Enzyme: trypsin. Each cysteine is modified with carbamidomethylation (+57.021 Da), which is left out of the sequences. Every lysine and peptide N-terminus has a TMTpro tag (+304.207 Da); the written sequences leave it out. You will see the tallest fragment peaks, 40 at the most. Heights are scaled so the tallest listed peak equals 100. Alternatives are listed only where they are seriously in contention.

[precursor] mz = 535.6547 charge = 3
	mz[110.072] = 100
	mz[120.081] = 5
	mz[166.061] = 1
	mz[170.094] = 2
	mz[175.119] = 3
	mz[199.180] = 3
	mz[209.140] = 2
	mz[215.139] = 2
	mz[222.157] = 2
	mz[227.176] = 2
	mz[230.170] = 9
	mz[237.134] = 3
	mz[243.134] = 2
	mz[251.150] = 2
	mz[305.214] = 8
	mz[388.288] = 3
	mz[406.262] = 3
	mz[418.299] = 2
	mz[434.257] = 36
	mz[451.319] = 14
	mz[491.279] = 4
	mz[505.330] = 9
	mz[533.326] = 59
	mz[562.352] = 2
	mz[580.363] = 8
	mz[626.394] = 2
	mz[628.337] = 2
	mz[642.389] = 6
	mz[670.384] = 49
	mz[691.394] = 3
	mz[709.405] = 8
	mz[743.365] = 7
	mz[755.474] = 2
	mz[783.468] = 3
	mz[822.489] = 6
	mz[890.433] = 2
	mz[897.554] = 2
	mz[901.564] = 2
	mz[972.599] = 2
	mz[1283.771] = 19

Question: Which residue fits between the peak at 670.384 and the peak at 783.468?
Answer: Here the gap is 113.084, a match for leucine or isoleucine (L/I) with its residue mass of 113.084.

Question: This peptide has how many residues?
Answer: 8 residues long.

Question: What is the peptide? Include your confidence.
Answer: {"EVHILEEK": 0.99}

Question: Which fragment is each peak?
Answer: 451.319 [y1 +K], 580.363 [y2 +E], 709.405 [y3 +E], 822.489 [y4 +L], 434.257 [b1 +E], 533.326 [b2 +V], 670.384 [b3 +H], 783.468 [b4 +I], 562.352 [y2-H2O], 691.394 [y3-H2O], 406.262 [a1], 505.330 [a2], 642.389 [a3], 755.474 [a4], 199.180 [int. IL-CO], 209.140 [int. VH-CO], 215.139 [int. LE-CO], 227.176 [int. IL], 237.134 [int. VH], 243.134 [int. LE], 251.150 [int. HI], 110.072 [H immonium], 305.214 [whole tag]

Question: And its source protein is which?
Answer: Golgin subfamily A member 4 (GOLGA4, Q13439), residues 1687 to 1694.